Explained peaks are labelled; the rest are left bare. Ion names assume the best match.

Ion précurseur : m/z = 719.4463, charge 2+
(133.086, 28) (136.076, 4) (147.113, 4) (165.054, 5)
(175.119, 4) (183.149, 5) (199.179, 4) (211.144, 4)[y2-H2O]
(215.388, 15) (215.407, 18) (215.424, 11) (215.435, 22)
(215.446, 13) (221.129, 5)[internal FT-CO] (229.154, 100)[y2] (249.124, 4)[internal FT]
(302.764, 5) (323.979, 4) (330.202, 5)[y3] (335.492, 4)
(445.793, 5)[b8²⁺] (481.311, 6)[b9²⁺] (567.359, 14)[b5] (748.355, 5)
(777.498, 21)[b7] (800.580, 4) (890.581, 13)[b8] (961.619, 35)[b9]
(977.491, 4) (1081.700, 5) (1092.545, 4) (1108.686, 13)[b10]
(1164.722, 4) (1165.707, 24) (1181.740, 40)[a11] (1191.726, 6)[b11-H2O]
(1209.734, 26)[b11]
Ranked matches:
1. LRSPLPLLAFTPL (0.50)
2. LRSPIPLLAFTPL (0.50)
Mass alone cannot separate the I and L versions.

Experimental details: The sample: organism: Homo sapiens (ancient); material: dental calculus; extract: demineralized, SP3 protein extraction. For digestion, trypsin was used. Recorded on Q Exactive.